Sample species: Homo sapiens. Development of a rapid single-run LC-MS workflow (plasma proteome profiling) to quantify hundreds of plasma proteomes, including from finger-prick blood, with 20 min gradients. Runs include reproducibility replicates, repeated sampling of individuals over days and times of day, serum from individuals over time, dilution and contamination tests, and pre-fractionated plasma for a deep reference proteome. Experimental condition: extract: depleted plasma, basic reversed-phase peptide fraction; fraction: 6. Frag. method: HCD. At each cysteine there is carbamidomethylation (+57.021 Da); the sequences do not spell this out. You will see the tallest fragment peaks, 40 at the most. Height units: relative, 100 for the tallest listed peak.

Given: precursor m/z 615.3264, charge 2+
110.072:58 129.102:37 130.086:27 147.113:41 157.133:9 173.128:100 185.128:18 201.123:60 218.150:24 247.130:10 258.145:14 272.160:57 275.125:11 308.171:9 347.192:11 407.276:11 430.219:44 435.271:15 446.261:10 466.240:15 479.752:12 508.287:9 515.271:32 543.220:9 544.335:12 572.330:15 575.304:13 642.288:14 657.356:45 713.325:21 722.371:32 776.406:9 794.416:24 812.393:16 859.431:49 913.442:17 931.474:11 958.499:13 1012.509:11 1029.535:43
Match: TVAVHFEEVAK
Certainty: 0.99
Formula: C56H88N14O17
Theoretical neutral mass: 1228.6452 Da
Precursor mass error: -5.6 ppm
Intensity explained: 72%
Bond coverage: 9 of 10
Protein match: Afamin (AFM, P43652)
Position in protein: 180-190
Observed mass: 1228.638 Da
Annotated peaks:
  110.072 H immonium
  129.102 y1-18
  130.086 y1-17
  147.113 y1
  173.128 a2
  201.123 b2
  218.150 y2
  272.160 b3
  308.171 internal AVH
  430.219 y7(2+)
  446.261 y4
  479.752 y8(2+)
  508.287 b5
  515.271 y9(2+)
  543.220 internal HFEE
  575.304 y5
  722.371 y6
  859.431 y7
  913.442 b8
  958.499 y8
  1012.509 b9
  1029.535 y9